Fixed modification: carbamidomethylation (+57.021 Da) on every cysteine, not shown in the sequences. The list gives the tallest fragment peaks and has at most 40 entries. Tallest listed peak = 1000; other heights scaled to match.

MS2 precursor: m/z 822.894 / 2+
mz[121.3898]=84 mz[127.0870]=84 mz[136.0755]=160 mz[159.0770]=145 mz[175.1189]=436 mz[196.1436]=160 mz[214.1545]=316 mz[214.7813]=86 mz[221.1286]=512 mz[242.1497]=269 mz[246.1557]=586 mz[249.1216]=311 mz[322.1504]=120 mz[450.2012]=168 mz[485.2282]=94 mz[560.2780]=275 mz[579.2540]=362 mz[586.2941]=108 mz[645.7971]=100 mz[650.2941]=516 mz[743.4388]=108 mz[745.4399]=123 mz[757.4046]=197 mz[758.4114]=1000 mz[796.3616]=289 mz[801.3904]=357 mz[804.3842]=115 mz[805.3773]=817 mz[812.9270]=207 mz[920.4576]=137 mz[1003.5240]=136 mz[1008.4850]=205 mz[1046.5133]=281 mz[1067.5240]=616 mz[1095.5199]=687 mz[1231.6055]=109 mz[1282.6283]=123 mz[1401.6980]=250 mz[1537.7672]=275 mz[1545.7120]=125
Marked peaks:
* 175.1189 = y1
* 322.1504 = y2
* 579.2540 = y4
* 650.2941 = y5
* 920.4576 = y7
* 1067.5240 = y8
* 1282.6283 = y10
* 249.1216 = b2
* 450.2012 = b4
* 586.2941 = y5-CH4SO
* 1003.5240 = y8-CH4SO
* 221.1286 = a2
Best hit: TFNSQFVK(carb)AQEM(ox)R
Estimated confidence: probable, 90%
Also possible: none found
Backbone bonds with an ion: 9 of 12
From protein: Bifunctional purine biosynthesis protein PurH (purH, Q9HUV9)
Position in protein: 216-228
Species: Pseudomonas aeruginosa
Neutral mass: 1643.773 Da

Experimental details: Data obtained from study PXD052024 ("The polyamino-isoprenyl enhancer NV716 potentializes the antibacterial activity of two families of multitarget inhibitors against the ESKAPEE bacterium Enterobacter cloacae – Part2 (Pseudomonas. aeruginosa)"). Species sampled: Pseudomonas aeruginosa BWHPSA046. Recorded for this sample: strain: PAO1; material: total cell lysate; extract: streptavidin enrichment of desthiobiotin-clicked proteins. Digestion of the proteins employed trypsin. The instrument in this experiment was Q Exactive Plus. Charge deconvolution was applied to those fragments whose charge was readable.